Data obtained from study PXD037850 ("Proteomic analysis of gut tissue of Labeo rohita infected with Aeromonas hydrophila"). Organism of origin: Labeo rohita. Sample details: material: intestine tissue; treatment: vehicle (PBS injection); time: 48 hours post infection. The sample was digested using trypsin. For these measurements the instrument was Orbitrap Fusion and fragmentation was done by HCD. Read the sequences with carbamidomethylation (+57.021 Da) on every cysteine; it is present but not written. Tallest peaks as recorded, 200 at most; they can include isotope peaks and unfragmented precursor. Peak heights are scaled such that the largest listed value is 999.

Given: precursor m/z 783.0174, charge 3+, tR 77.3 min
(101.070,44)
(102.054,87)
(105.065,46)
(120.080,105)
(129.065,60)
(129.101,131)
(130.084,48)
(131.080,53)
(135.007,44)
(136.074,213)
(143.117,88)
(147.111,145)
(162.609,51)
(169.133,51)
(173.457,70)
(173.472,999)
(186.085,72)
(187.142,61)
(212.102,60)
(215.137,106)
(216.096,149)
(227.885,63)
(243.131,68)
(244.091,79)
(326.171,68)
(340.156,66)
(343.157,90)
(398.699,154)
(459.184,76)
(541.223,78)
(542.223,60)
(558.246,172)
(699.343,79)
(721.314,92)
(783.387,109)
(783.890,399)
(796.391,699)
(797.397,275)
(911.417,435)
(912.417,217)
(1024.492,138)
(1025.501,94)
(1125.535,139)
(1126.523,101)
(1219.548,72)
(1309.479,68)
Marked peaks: 147.111: y1 | 699.343: y5 | 796.391: y6 | 398.699: y6++ | 911.417: y7 | 1024.492: y8 | 1125.535: y9 | 216.096: b2 | 459.184: b4 | 558.246: b5 | 721.314: b6 | 129.101: y1-H2O | 130.084: y1-NH3 | 541.223: b5-NH3 | 129.065: int(GA) | 187.142: int(TL-CO) | 212.102: int(PN) | 215.137: int(TL) | 244.091: int(EN) | 340.156: int(PNQ) | 343.157: int(ENV) | 101.070: immonium Q | 102.054: immonium E | 120.080: immonium F | 136.074: immonium Y | 797.397: y6 13C | 912.417: y7 13C | 1025.501: y8 13C
Rank 1: SQENVYGADEETLDPNQYFK (confident, 99%)
Modifications: none | Theoretical neutral mass: 2346.0288 Da | Error: +0.7 ppm | Share of listed intensity explained: 62% | Backbone bonds with an ion: 10 of 19 | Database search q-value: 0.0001 | Species: Labeo rohita | Measured neutral mass: 2346.030 Da